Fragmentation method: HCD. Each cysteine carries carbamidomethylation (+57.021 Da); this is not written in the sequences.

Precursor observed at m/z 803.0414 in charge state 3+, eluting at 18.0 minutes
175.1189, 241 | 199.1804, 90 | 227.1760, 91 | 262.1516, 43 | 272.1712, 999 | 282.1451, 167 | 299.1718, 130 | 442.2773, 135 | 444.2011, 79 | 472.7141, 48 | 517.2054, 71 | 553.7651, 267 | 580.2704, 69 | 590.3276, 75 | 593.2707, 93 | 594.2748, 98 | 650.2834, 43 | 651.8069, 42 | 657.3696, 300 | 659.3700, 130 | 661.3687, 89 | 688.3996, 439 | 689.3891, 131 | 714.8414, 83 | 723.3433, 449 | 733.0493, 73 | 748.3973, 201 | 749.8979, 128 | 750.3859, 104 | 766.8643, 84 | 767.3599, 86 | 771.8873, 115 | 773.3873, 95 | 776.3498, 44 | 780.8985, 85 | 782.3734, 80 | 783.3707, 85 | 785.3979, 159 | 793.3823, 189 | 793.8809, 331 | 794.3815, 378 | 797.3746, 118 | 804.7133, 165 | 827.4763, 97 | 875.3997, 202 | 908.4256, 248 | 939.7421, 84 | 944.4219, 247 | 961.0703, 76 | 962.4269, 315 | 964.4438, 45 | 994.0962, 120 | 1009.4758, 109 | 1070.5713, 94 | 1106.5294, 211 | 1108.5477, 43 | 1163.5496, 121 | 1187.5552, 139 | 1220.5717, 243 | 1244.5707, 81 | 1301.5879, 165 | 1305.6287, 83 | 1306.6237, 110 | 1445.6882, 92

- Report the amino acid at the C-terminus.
  That is arginine (R).

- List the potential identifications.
  PAATHDGPQSPGAGGPTCSATNLSR
ID confidence: 99%

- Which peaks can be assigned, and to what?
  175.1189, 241 y1 | 199.1804, 90 ? | 227.1760, 91 ? | 262.1516, 43 y2 | 272.1712, 999 ? | 282.1451, 167 ? | 299.1718, 130 ? | 442.2773, 135 ? | 444.2011, 79 ? | 472.7141, 48 b10-18(2+) | 517.2054, 71 int. PTCSA | 553.7651, 267 y10(2+) | 580.2704, 69 ? | 590.3276, 75 y5 | 593.2707, 93 b6 | 594.2748, 98 b13(2+) | 650.2834, 43 b7 | 651.8069, 42 ? | 657.3696, 300 ? | 659.3700, 130 ? | 661.3687, 89 y6 | 688.3996, 439 ? | 689.3891, 131 ? | 714.8414, 83 y15-17(2+) | 723.3433, 449 y15(2+) | 733.0493, 73 ? | 748.3973, 201 y7 | 749.8979, 128 ? | 750.3859, 104 ? | 766.8643, 84 y16(2+) | 767.3599, 86 y16(2+) isotope | 771.8873, 115 ? | 773.3873, 95 ? | 776.3498, 44 ? | 780.8985, 85 ? | 782.3734, 80 ? | 783.3707, 85 ? | 785.3979, 159 ? | 793.3823, 189 ? | 793.8809, 331 ? | 794.3815, 378 ? | 797.3746, 118 parent-17(3+) | 804.7133, 165 ? | 827.4763, 97 ? | 875.3997, 202 b9 | 908.4256, 248 y8 | 939.7421, 84 ? | 944.4219, 247 b10-18 | 961.0703, 76 ? | 962.4269, 315 b10 | 964.4438, 45 ? | 994.0962, 120 ? | 1009.4758, 109 y9 | 1070.5713, 94 ? | 1106.5294, 211 y10 | 1108.5477, 43 ? | 1163.5496, 121 y11 | 1187.5552, 139 b13 | 1220.5717, 243 y12 | 1244.5707, 81 b14 | 1301.5879, 165 b15 | 1305.6287, 83 ? | 1306.6237, 110 ? | 1445.6882, 92 y15

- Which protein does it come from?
  Serine/threonine-protein kinase N1 (PKN1, Q16512), residues 103 to 127.

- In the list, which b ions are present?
  b6, b7, b9, b10, b13, b14 and b15.